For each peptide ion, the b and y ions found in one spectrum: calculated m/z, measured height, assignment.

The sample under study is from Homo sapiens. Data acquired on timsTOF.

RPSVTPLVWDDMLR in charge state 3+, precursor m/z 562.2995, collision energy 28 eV
418.192	46	y(6)++
440.262	100	b(4)
534.270	61	y(4)
541.309	44	b(5)
572.795	45	y(9)++
649.297	22	y(5)
751.446	56	b(7)
835.377	24	y(6)
850.515	37	b(8)
934.445	55	y(7)

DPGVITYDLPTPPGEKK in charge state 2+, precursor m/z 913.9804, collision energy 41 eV
369.177	99	b(4)
558.325	42	y(5)
655.377	30	y(6)
746.372	74	b(7)
853.478	37	y(8)
861.399	100	b(8)
974.483	81	b(9)
1244.652	46	y(11)

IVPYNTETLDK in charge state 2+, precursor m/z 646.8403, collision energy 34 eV
213.160	19	b(2)
262.140	20	y(2)
375.224	43	y(3)
476.271	20	y(4)
605.314	24	y(5)
706.362	38	y(6)
820.405	100	y(7)
983.468	50	y(8)
1080.521	59	y(9)
1146.568	13	b(10)
1179.589	16	y(10)

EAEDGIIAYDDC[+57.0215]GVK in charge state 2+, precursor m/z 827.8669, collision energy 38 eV
330.130	35	b(3)
445.157	43	b(4)
463.233	24	y(4)
502.178	64	b(5)
578.260	40	y(5)
615.262	100	b(6)
693.287	41	y(6)
728.346	54	b(7)
799.383	30	b(8)
856.351	52	y(7)
927.388	48	y(8)
962.447	17	b(9)
1040.472	97	y(9)
1077.474	31	b(10)
1153.556	47	y(10)
1210.577	24	y(11)
1325.604	12	y(12)

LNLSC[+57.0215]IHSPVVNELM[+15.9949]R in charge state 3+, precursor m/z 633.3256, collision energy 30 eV
228.134	32	b(2)
282.644	38	y(4)++
341.218	69	b(3)
435.238	45	y(3)
530.776	34	y(9)++
561.292	22	b(10)++
564.281	50	y(4)
599.306	47	y(10)++
655.848	100	y(11)++
678.324	45	y(5)
735.863	46	y(12)++
777.392	53	y(6)
779.379	64	y(13)++
835.921	46	y(14)++
892.943	46	y(15)++
973.514	17	y(8)
1060.546	40	y(9)
1197.604	21	y(10)
1220.646	31	b(11)

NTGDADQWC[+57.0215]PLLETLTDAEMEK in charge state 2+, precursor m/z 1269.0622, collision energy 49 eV
276.155	45	y(2)
407.196	60	y(3)
574.210	35	b(6)
607.276	38	y(5)
702.269	100	b(7)
722.303	28	y(6)
823.350	52	y(7)
888.348	46	b(8)
1037.482	39	y(9)
1048.379	29	b(9)
1166.525	19	y(10)
1279.609	39	y(11)
1489.745	21	y(13)
1649.776	18	y(14)

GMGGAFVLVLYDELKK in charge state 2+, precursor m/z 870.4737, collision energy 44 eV
246.091	15	b(3)
275.208	34	y(2)
303.112	24	b(4)
374.149	32	b(5)
388.292	9	y(3)
517.334	19	y(4)
521.218	75	b(6)
620.286	74	b(7)
632.361	30	y(5)
733.370	31	b(8)
795.425	61	y(6)
832.439	30	b(9)
908.509	65	y(7)
945.523	12	b(10)
1007.577	100	y(8)
1108.586	7	b(11)
1120.661	66	y(9)
1219.730	24	y(10)
1223.613	11	b(12)
1352.656	17	b(13)
1366.798	18	y(11)
1437.835	7	y(12)
1465.740	10	b(14)
1494.857	7	y(13)
1551.878	6	y(14)
1593.834	5	b(15)

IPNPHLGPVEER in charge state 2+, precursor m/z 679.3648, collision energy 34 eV
304.162	43	y(2)
325.187	61	b(3)
433.204	60	y(3)
559.299	26	b(5)
629.325	18	y(5)
672.383	49	b(6)
686.347	55	y(6)
729.404	52	b(7)
799.431	62	y(7)
925.525	59	b(9)
936.490	36	y(8)
1033.542	100	y(9)
1054.568	32	b(10)
1147.585	55	y(10)
1244.638	25	y(11)

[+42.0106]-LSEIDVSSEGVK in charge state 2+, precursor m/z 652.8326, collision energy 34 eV
243.134	28	b(2)
246.181	20	y(2)
303.203	15	y(3)
372.177	18	b(3)
432.245	14	y(4)
485.261	6	b(4)
519.277	16	y(5)
600.288	14	b(5)
606.309	15	y(6)
699.356	13	b(6)
705.378	22	y(7)
820.405	100	y(8)
933.489	26	y(9)
1062.531	24	y(10)
1149.563	28	y(11)

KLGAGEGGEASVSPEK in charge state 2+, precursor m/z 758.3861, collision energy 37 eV
373.208	43	y(3)
460.240	60	y(4)
556.309	40	b(6)
960.463	100	y(10)
1056.532	26	b(12)
1146.527	84	y(12)

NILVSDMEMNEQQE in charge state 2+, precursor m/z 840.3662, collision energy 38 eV
228.134	30	b(2)
276.119	94	y(2)
341.218	100	b(3)
404.178	31	y(3)
440.287	72	b(4)
527.319	35	b(5)
533.220	12	y(4)
642.346	70	b(6)
647.263	44	y(5)
773.386	55	b(7)
778.304	30	y(6)
902.429	52	b(8)
907.346	16	y(7)
1033.469	46	b(9)
1038.387	13	y(8)
1147.512	17	b(10)
1153.414	14	y(9)
1240.446	14	y(10)
1276.555	15	b(11)
1339.514	37	y(11)
1404.613	19	b(12)
1452.598	23	y(12)

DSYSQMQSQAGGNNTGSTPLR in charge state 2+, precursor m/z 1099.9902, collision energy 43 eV
385.256	100	y(3)
486.303	55	y(4)
630.357	71	y(6)
712.261	37	b(6)
840.319	63	b(7)
845.448	29	y(8)
927.351	30	b(8)
959.490	55	y(9)
1016.512	50	y(10)
1073.533	62	y(11)
1126.447	30	b(10)
1144.571	76	y(12)
1183.468	39	b(11)
1272.629	65	y(13)
1354.533	24	b(13)
1359.661	58	y(14)
1569.623	26	b(15)